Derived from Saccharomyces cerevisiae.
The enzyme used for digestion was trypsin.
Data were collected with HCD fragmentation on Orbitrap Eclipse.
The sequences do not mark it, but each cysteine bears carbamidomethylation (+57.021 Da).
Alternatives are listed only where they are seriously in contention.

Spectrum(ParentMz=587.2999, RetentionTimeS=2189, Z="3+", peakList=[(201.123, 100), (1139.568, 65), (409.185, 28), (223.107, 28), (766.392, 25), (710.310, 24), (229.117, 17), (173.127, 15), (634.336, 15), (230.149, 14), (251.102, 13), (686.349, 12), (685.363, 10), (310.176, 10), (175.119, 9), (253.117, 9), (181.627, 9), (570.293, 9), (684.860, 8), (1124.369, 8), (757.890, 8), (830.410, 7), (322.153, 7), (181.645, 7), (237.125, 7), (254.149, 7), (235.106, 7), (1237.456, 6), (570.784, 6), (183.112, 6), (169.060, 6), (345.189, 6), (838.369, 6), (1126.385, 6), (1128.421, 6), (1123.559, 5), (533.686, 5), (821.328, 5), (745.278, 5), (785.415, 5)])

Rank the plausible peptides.
DLYTKPEQVYNVYK
Reliability: confident
Close rivals: none

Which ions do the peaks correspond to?
310.176,y2
686.349,y5
785.415,y6
1139.568,y9
570.293,y9++
634.336,y10++
684.860,y11++
766.392,y12++
229.117,b2
201.123,a2
230.149,internal TK
685.363,y11++ isotope